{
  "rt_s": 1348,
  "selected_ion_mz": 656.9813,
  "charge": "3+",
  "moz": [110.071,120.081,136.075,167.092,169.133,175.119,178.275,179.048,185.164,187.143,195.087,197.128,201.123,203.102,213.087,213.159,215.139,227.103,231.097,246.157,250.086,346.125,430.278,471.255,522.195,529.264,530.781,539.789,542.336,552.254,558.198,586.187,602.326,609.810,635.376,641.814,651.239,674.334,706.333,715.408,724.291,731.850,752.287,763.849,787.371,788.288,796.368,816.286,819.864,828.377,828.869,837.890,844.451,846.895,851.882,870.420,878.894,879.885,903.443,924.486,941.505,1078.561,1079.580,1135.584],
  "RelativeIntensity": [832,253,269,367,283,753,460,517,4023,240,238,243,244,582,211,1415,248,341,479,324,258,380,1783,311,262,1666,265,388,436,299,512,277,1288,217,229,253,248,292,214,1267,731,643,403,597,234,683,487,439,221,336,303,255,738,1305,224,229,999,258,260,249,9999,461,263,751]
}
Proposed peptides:
1. VLTEDEM(ox)GHPEIGDAIAR [confident, 99%]
Modifications: oxidation on M7; Explained intensity: 76%; Taxon: Homo sapiens; Observed mass: 1967.922 Da
Matched peaks: {"110.07": "imm. H", "167.09": "int GH-28", "175.12": "y1", "185.16": "a2", "187.14": "int LT-28", "195.09": "int GH", "197.13": "int LT-18", "203.10": "int TE-28", "213.09": "int TE-18", "213.16": "b2", "215.14": "int LT", "227.10": "int PE", "231.10": "int TE", "246.16": "y2", "346.13": "int TED", "430.28": "y4", "471.26": "y9^2", "530.78": "y10-18^2", "539.79": "y10^2", "602.33": "y6", "641.81": "y12^2", "674.33": "y13-64^2", "706.33": "y13^2", "715.41": "y7", "731.85": "y14-64^2", "763.85": "y14^2", "796.37": "y15-64^2", "819.86": "y15-17^2", "828.38": "y15^2", "844.45": "y8", "846.90": "y16-64^2", "878.89": "y16^2", "924.49": "y9-17", "941.51": "y9", "1078.56": "y10", "1135.58": "y11"}

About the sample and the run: The sample under study is from Homo sapiens. The protease used was trypsin. Instrument: Thermo Orbitrap Fusion Lumos Tribrid, HCD.